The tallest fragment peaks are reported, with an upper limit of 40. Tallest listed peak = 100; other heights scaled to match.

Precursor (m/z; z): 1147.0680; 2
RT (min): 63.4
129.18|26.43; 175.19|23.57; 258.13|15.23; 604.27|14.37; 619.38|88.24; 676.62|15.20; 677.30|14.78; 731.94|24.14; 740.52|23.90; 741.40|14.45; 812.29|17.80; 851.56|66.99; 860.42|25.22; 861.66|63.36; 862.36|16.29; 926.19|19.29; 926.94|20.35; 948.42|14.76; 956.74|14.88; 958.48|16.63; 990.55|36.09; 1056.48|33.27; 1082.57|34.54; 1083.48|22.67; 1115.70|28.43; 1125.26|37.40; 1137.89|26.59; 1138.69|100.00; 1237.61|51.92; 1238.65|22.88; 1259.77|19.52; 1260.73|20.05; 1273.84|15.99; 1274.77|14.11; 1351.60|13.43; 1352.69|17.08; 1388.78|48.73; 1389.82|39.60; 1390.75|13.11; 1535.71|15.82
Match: IAEQEGIAEDGYRLIMNTNR (90%)
Chemical formula: C96H157N29O34S
Calculated monoisotopic mass: 2292.1168 Da
Error: +2.0 ppm
Share of listed intensity explained: 39%
Cleavages seen: 8 of 19
Neutral mass: 2292.121 Da
Residues whose order the peaks leave open: I1-E3, G6-A8, G11-R13, L14-N19
Matched peaks: 175.19 y1, 619.38 y10(2+), 677.30 y11(2+), 812.29 b8, 861.66 y7, 862.36 y15(2+), 926.94 y16(2+), 990.55 y17(2+), 1056.48 b10, 1137.89 prec-18(2+), 1237.61 y10, 1238.65 y10 isotope, 1352.69 y11, 1535.71 y13-17

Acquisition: The digest was prepared with trypsin. These are HCD spectra acquired on Orbitrap Fusion. MS2 resolution: low (0.5 m/z tolerance).